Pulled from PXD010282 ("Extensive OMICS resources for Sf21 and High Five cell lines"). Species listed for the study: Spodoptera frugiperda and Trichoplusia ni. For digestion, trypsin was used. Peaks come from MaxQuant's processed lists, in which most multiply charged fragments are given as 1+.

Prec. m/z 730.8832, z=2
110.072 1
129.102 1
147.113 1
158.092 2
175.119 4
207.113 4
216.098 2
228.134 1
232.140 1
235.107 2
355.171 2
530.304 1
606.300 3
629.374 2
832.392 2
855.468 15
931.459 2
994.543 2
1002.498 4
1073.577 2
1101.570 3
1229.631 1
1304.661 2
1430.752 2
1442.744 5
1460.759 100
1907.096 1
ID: SFSQRPEVAVQGR
ID confidence: 0.99
Alternative assignments: -
Chemical formula: C62H101N21O20 | Calculated mass: 1459.7532 Da | Precursor mass error: -0.9 ppm | Share of listed intensity explained: 89% | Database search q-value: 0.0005 | Precursor neutral mass: 1459.752 Da | Order taken from the database: S1-F2, S3-R5, P6-E7
Marked peaks: y1 at 175.119, y2 at 232.140, y5 at 530.304, y6 at 629.374, y8 at 855.468, b2 at 235.107, b5 at 606.300, b7 at 832.392, b8 at 931.459, b9 at 1002.498, b10 at 1101.570, b11 at 1229.631, y1-NH3 at 158.092, y9-NH3 at 994.543, a2 at 207.113, a10 at 1073.577, prec at 1460.759